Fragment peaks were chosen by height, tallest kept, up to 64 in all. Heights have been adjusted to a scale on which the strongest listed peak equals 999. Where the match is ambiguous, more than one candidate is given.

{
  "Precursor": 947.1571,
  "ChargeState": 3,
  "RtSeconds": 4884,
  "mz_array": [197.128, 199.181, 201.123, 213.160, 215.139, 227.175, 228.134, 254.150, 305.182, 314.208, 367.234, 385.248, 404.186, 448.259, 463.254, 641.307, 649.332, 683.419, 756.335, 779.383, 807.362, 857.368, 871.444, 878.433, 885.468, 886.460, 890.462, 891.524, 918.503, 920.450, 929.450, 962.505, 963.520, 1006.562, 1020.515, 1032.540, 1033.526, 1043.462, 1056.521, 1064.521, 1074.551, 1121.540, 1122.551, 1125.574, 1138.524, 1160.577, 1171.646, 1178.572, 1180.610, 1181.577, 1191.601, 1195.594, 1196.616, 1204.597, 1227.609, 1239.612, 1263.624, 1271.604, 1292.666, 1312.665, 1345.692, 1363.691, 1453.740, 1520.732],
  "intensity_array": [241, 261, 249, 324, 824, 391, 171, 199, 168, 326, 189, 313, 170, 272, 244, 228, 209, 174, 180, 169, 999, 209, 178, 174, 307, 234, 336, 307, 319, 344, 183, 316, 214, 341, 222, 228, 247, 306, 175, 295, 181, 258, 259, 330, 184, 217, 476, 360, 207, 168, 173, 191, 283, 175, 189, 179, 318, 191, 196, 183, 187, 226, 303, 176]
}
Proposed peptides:
  TIVAVLDSGIDLDHEDLDGVLWTNTK (confidence 65%)
  TIVAVLDSGIDLNHEDLDGVLWTNTK picked at isotope +1 (confidence 25%)
More than one sequence is compatible with the scan.
Observed mass: 2838.449 Da
Assigned peaks (best match): y4 (463.254); y5 (649.332); y8 (918.503); y9 (1033.526); y15++ (878.433); y19++ (1064.521); y21++ (1178.572); y23++ (1263.624); b2 (215.139); b3 (314.208); b4 (385.248); b23++ (1239.612); b2-H2O (197.128); b4-H2O (367.234)

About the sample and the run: This sample is of Maribacter sp. MAR_2009_72 origin. The sample: strain: MAR_2009_72 (DSM 29384); material: cells; medium: HaHa_100V with 0.3 g/L casamino acids; treatment: galactose; dose: 2 g/L; time: harvest at OD600 0.25. Proteolysis was carried out with trypsin. MS2 spectra: HCD, acquired on Q Exactive HF.